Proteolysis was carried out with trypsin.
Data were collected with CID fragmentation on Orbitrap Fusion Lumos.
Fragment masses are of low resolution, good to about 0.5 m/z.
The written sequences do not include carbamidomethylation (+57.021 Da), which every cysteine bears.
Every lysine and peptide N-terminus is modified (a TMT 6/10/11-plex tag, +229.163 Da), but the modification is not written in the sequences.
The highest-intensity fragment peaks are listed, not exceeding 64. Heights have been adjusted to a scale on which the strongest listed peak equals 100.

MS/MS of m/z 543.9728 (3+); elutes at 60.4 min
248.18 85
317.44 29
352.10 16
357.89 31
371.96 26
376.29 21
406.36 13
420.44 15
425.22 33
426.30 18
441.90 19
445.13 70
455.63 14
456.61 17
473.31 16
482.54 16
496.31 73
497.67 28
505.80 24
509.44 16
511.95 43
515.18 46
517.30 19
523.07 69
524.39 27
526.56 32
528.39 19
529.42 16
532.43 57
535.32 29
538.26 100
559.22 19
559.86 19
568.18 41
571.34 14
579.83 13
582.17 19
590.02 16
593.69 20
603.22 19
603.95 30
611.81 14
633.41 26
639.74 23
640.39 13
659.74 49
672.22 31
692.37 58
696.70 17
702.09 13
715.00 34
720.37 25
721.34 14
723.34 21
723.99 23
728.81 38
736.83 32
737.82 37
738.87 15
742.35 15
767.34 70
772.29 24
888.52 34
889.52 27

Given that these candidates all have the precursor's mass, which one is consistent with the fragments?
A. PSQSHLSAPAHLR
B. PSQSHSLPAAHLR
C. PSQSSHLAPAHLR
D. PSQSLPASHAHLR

Choice D (PSQSLPASHAHLR). b and y ions with a match: 9 for A, 8 for B, 8 for C and 13 for D.

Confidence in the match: confident, 99%
Ion assignments:
538.26: p-H2O+++
496.31: y_4
445.13: y_8++
568.18: b_9++
728.81: b_12++
888.52: y_8
425.22: y_3
672.22: b_11++
524.39: b_3-H2O
633.41: y_5
720.37: y_6
742.35: b_5
420.44: b_6++
721.34: y_6 M+1